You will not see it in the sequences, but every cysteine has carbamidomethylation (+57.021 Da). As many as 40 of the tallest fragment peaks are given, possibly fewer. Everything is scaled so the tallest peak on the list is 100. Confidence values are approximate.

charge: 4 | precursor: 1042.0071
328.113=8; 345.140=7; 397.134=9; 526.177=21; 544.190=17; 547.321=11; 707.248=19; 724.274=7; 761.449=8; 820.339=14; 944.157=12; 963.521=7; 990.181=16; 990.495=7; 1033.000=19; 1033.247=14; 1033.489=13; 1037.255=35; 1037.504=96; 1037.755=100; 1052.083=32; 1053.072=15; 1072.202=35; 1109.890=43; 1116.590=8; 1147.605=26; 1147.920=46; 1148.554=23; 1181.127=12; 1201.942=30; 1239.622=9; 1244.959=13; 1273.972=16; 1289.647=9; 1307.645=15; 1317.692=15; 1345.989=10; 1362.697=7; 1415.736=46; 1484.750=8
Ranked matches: {"QDTSEYIISCHPVGTDEEPLQFRVPGTSTSATLTGLTR with an M+1 precursor": "probable, 90%"}
Molecular formula: C178H283N49O64S
Share of listed intensity explained: 74%
Bonds covered: 15 of 37
Neutral mass: 4163.999 Da (M+1 peak)
Order taken from the database: S9-H11, P12-V13, G14-D16, P19-A31, T32-L33, T34-R38
What each peak is:
328.113=8 "b3-NH3"; 345.140=7 "b3"; 397.134=9 "n/a"; 526.177=21 "n/a"; 544.190=17 "b5-NH3"; 547.321=11 "y5"; 707.248=19 "b6-NH3"; 724.274=7 "b6"; 761.449=8 "y7"; 820.339=14 "b7-NH3"; 944.157=12 "y27^3"; 963.521=7 "n/a"; 990.181=16 "n/a"; 990.495=7 "n/a"; 1033.000=19 "n/a"; 1033.247=14 "n/a"; 1033.489=13 "n/a"; 1037.255=35 "parent-H2O^4"; 1037.504=96 "parent-NH3^4"; 1037.755=100 "parent-NH3^4 iso1"; 1052.083=32 "y20^2"; 1053.072=15 "n/a"; 1072.202=35 "y30^3"; 1109.890=43 "y31^3"; 1116.590=8 "y21^2"; 1147.605=26 "y32^3"; 1147.920=46 "n/a"; 1148.554=23 "n/a"; 1181.127=12 "y22^2"; 1201.942=30 "y33^3"; 1239.622=9 "n/a"; 1244.959=13 "y34^3"; 1273.972=16 "y35^3"; 1289.647=9 "n/a"; 1307.645=15 "y36^3"; 1317.692=15 "y25^2"; 1345.989=10 "y37^3"; 1362.697=7 "n/a"; 1415.736=46 "y27^2"; 1484.750=8 "n/a"

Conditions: Biological source: Homo sapiens. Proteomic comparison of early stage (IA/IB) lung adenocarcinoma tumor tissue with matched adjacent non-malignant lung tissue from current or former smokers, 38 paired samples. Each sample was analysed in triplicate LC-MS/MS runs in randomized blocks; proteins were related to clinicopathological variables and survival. The sample: material: lung tissue; clinical group: adjacent non-malignant lung tissue; method: nanoLC-MS/MS, Q Exactive Plus, data-dependent, label-free. The fragments were produced by HCD.